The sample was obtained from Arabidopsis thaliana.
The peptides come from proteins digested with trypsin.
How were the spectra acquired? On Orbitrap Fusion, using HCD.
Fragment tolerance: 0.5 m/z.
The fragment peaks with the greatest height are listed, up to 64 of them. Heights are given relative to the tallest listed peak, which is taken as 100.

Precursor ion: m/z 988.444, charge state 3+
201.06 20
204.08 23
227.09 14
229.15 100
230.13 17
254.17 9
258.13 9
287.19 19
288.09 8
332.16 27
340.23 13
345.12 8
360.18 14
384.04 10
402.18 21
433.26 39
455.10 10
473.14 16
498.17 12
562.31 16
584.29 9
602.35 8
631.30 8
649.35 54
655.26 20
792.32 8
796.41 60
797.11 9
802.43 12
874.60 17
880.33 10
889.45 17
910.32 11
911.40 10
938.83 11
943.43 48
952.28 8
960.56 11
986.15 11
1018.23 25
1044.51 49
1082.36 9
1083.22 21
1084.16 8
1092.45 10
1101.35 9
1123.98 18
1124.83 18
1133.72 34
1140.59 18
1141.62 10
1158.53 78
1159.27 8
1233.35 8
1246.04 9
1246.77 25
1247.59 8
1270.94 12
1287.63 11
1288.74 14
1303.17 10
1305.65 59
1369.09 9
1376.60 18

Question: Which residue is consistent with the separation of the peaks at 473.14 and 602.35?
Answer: Spacing 129.21 -> glutamate (E), residue mass 129.04.

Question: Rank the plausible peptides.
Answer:
1) RPEDIGAGDQGHM[+15.9949]FGYATDETPELMPL 99%

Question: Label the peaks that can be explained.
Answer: 229.15 (y2+), 360.18 (y3+), 473.14 (y4+), 602.35 (y5+), 1044.51 (y9+), 254.17 (b2+), 498.17 (b4+), 796.41 (b8+), 874.60 (b16++), 910.32 (b17++), 960.56 (b18++), 1082.36 (b20++), 1246.04 (b23++), 584.29 (y5-H2O+), 952.28 (b18-NH3++), 1123.98 (b21-H2O++), 1018.23 (b19++ or y18-H2O++)

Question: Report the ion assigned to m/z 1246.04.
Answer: The signal at m/z 1246.04 is annotated b23++: the first 23 residues (RPEDIGAGDQGHMFGYATDETPE), charge 2+.

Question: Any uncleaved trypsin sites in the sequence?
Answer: No missed sites.

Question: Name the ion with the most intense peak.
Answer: m/z 229.15 = y2+; the last 2 residues (PL), charge 1+.

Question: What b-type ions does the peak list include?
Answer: b2, b4, b8, b16, b17, b18, b20 and b23.